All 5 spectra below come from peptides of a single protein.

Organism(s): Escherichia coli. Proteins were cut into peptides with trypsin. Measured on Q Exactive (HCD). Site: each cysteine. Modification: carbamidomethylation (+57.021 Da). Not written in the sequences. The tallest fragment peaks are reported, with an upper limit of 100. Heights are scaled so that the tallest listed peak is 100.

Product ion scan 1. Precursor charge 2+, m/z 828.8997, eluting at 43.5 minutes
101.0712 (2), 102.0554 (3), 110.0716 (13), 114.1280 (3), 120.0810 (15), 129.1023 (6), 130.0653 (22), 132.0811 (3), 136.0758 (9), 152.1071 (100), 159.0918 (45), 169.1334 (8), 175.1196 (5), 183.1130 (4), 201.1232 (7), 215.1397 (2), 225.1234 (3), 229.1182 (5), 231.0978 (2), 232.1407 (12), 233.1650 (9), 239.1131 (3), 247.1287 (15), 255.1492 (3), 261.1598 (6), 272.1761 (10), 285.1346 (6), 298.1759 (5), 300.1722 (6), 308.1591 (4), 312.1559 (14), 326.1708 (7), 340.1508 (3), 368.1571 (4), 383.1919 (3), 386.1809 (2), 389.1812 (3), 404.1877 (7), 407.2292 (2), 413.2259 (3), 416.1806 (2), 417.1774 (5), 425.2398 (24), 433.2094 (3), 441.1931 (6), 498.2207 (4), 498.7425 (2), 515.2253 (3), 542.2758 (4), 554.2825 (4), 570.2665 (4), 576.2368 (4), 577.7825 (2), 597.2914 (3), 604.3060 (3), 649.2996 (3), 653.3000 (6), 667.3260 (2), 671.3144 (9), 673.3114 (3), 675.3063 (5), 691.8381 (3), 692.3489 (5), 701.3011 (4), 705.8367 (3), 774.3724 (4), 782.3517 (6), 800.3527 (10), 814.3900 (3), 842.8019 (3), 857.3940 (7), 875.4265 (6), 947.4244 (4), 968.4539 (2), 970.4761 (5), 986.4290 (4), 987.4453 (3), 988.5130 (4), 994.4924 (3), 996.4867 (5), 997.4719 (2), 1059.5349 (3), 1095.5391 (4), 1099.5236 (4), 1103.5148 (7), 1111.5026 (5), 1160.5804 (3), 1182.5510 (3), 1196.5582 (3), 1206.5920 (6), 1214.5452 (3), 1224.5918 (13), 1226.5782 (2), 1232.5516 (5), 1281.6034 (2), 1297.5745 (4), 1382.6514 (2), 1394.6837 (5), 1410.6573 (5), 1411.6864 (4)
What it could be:
1. IDK(+68.03)EGVFHTEWLD (firm)
Identified fragments:
247.1287: y2
433.2094: y3
800.3527: y6
947.4244: y7
1103.5148: y9
1232.5516: y10
229.1182: b2
425.2398: b3
554.2825: b4
994.4924: b8
1095.5391: b9
1224.5918: b10
1410.6573: b11
705.8367: b11^2
782.3517: y6-H2O
1214.5452: y10-H2O
407.2292: b3-H2O
1206.5920: b10-H2O
201.1232: a2
368.1571: int HTE
383.1919: int K(+68.03)EG
386.1809: int FHT
417.1774: int TEW
498.2207: int DK(+68.03)EG
515.2253: int FHTE
102.0554: imm E
110.0716: imm H
120.0810: imm F
159.0918: imm W

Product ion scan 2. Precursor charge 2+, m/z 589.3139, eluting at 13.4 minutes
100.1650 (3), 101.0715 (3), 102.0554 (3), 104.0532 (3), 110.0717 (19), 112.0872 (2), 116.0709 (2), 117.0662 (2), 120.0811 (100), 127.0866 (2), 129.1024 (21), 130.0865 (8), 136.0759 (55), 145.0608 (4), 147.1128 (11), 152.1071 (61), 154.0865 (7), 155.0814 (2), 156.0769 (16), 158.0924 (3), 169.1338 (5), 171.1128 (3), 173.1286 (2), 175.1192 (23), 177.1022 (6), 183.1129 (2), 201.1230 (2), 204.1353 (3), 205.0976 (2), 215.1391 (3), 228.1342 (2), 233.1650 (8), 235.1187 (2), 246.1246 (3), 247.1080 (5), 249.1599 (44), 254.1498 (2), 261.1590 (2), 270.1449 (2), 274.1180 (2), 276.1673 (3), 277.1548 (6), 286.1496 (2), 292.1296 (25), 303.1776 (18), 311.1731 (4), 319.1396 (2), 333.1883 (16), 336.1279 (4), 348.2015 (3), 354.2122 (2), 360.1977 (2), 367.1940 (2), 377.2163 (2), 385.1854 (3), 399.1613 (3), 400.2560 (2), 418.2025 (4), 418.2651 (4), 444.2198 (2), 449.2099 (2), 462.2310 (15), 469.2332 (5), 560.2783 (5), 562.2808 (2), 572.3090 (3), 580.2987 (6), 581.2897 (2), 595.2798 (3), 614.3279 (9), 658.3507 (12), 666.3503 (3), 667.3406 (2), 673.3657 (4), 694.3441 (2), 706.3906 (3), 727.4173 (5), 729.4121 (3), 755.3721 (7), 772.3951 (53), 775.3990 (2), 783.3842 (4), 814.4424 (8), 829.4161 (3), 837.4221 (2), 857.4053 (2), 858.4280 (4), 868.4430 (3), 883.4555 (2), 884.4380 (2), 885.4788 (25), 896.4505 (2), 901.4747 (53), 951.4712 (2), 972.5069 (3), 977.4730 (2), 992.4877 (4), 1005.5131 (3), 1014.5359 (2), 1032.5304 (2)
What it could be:
1. YISSLK(+68.03)DQR (firm)
Identified fragments:
175.1192: y1
303.1776: y2
418.2025: y3
614.3279: y4
727.4173: y5
814.4424: y6
901.4747: y7
277.1548: b2
158.0924: y1-NH3
286.1496: y2-NH3
883.4555: y7-H2O
858.4280: b7-NH3
249.1599: a2
101.0715: imm Q
112.0872: imm R-NH3
136.0759: imm Y

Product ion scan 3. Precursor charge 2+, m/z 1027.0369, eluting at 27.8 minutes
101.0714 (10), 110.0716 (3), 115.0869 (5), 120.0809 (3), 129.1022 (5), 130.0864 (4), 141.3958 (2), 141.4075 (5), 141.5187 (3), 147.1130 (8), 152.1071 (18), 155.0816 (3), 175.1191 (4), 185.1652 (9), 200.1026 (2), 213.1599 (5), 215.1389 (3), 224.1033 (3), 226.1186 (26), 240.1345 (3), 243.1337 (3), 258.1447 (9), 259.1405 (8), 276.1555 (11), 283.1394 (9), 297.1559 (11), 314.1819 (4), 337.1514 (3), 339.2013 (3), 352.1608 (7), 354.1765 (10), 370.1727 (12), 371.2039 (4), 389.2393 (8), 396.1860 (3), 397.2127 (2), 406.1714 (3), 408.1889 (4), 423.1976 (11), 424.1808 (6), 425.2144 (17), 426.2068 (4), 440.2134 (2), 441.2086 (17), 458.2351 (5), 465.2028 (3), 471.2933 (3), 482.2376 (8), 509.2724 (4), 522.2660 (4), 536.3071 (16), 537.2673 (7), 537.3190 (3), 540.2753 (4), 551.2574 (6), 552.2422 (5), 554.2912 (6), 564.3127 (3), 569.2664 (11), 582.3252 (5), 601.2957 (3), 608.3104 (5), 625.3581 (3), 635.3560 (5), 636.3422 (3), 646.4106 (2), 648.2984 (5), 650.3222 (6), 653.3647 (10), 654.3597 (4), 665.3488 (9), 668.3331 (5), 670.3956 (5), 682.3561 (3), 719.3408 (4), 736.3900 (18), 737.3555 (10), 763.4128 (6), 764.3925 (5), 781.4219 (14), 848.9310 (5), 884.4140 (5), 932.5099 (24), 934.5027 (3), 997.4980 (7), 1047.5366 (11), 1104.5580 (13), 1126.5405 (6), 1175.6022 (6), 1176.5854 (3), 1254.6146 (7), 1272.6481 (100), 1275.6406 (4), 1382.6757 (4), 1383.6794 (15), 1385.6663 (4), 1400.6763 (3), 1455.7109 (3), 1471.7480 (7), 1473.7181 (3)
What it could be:
1. VLSGPQAQPAGDK(+68.03)AEFIEK (firm)
Identified fragments:
147.1130: y1
276.1555: y2
389.2393: y3
536.3071: y4
665.3488: y5
736.3900: y6
932.5099: y7
1047.5366: y8
1104.5580: y9
1175.6022: y10
1272.6481: y11
1471.7480: y13
848.9310: y15^2
213.1599: b2
582.3252: b6
653.3647: b7
781.4219: b8
129.1022: y1-H2O
130.0864: y1-NH3
258.1447: y2-H2O
1383.6794: y12-NH3
339.2013: b4-H2O
564.3127: b6-H2O
635.3560: b7-H2O
636.3422: b7-NH3
763.4128: b8-H2O
764.3925: b8-NH3
185.1652: a2
155.0816: int GP
200.1026: int QA
215.1389: int IE-CO
226.1186: int PQ
243.1337: int IE
283.1394: int GPQ
297.1559: int PQA
354.1765: int GPQA
370.1727: int SGPQ
425.2144: int PQAQ
440.2134: int AGDK(+68.03)
522.2660: int PQAQP
537.2673: int PAGDK(+68.03)
101.0714: imm Q
120.0809: imm F

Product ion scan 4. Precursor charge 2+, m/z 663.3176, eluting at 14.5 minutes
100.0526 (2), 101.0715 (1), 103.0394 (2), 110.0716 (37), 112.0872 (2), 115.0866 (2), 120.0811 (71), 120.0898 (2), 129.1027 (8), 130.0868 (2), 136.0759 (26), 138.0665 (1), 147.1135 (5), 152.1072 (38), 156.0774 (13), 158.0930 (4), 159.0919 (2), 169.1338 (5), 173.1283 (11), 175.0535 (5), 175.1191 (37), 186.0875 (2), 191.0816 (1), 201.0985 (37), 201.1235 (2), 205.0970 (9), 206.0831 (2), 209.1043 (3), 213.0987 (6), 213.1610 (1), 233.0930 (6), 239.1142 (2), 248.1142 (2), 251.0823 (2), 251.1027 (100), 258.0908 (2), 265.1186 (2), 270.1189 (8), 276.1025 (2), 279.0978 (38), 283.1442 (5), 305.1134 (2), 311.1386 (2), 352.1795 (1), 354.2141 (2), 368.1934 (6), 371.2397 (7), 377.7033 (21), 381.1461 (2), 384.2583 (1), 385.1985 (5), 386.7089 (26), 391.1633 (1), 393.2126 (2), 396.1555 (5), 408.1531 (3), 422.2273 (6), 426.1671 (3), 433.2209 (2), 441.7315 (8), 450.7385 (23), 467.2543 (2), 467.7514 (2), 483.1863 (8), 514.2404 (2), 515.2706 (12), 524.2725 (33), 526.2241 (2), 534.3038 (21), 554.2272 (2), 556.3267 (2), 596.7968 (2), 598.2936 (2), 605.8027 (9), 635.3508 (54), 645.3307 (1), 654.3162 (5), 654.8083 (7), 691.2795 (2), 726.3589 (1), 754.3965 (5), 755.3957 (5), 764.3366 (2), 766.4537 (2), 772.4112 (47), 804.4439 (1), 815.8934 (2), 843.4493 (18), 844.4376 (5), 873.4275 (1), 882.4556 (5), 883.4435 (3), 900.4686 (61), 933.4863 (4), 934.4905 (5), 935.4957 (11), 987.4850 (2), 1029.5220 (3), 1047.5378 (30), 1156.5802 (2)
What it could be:
1. DYFGAHTYK(+68.03)R (firm)
Identified fragments:
175.1191: y1
371.2397: y2
534.3038: y3
635.3508: y4
772.4112: y5
386.7089: y5^2
843.4493: y6
422.2273: y6^2
900.4686: y7
450.7385: y7^2
1047.5378: y8
524.2725: y8^2
605.8027: y9^2
279.0978: b2
426.1671: b3
483.1863: b4
554.2272: b5
691.2795: b6
158.0930: y1-NH3
354.2141: y2-NH3
754.3965: y5-H2O
377.7033: y5-H2O^2
882.4556: y7-H2O
883.4435: y7-NH3
441.7315: y7-H2O^2
1029.5220: y8-H2O
515.2706: y8-H2O^2
596.7968: y9-H2O^2
408.1531: b3-H2O
251.1027: a2
654.3162: p-H2O^2
654.8083: p-NH3^2
205.0970: int FG
209.1043: int AH
239.1142: int HT
265.1186: int TY
283.1442: int YF-CO
311.1386: int YF
110.0716: imm H
112.0872: imm R-NH3
120.0811: imm F
136.0759: imm Y

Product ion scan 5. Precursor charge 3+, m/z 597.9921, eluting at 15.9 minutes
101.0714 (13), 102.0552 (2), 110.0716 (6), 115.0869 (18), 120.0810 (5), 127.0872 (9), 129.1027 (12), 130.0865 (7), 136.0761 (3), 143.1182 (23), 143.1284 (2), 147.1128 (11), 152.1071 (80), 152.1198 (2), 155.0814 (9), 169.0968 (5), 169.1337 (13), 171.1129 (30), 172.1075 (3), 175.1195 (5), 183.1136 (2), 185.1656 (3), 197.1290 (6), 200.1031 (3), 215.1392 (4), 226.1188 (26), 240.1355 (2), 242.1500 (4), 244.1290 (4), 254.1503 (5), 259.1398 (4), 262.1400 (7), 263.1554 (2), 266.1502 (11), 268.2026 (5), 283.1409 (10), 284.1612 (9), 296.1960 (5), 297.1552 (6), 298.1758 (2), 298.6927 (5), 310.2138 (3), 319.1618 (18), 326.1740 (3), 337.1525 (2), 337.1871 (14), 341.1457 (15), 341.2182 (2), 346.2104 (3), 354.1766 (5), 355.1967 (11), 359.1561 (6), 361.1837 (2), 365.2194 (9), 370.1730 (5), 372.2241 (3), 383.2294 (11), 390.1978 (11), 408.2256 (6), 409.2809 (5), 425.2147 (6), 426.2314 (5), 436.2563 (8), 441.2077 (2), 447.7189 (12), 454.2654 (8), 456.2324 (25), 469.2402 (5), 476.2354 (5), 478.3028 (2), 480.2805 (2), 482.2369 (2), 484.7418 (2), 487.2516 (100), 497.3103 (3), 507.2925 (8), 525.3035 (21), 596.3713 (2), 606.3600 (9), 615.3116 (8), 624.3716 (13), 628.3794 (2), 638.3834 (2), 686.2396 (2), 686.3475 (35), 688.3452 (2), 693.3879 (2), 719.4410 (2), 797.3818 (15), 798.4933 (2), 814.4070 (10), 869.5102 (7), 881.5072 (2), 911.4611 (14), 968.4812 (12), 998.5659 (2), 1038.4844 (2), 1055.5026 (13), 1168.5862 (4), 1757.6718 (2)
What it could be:
1. VAASK(+68.03)VLSGPQAQPAGDK (firm)
Identified fragments:
147.1128: y1
262.1400: y2
319.1618: y3
390.1978: y4
487.2516: y5
244.1290: y5^2
615.3116: y6
686.3475: y7
814.4070: y8
911.4611: y9
456.2324: y9^2
968.4812: y10
484.7418: y10^2
1055.5026: y11
1168.5862: y12
171.1129: b2
242.1500: b3
525.3035: b5
263.1554: b5^2
624.3716: b6
881.5072: b9
129.1027: y1-H2O
130.0865: y1-NH3
469.2402: y5-H2O
797.3818: y8-NH3
447.7189: y9-NH3^2
476.2354: y10-NH3^2
1038.4844: y11-NH3
507.2925: b5-H2O
254.1503: b5-H2O^2
606.3600: b6-H2O
719.4410: b7-H2O
143.1182: a2
497.3103: a5
127.0872: int GP-CO
155.0814: int GP
169.0968: int PA
172.1075: int QA-CO
200.1031: int QA
226.1188: int PQ
266.1502: int SK(+68.03)-H2O
268.2026: int K(+68.03)V-CO
283.1409: int GPQ
284.1612: int SK(+68.03)
296.1960: int K(+68.03)V
297.1552: int PQA
337.1871: int ASK(+68.03)-H2O
341.1457: int PAGD
354.1766: int GPQA
355.1967: int ASK(+68.03)
365.2194: int SK(+68.03)V-H2O
370.1730: int SGPQ
383.2294: int SK(+68.03)V
409.2809: int K(+68.03)VL
425.2147: int PQAQ
454.2654: int ASK(+68.03)V
101.0714: imm Q

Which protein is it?
6-phosphogluconate dehydrogenase, decarboxylating (gnd, P00350).

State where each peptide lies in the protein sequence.
YISSLKDQR (288-296), VAASKVLSGPQAQPAGDK (297-314), VLSGPQAQPAGDKAEFIEK (302-320), DYFGAHTYKR (446-455), IDKEGVFHTEWLD (456-468).

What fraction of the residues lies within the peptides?
12% of the protein: 56 of 468 residues.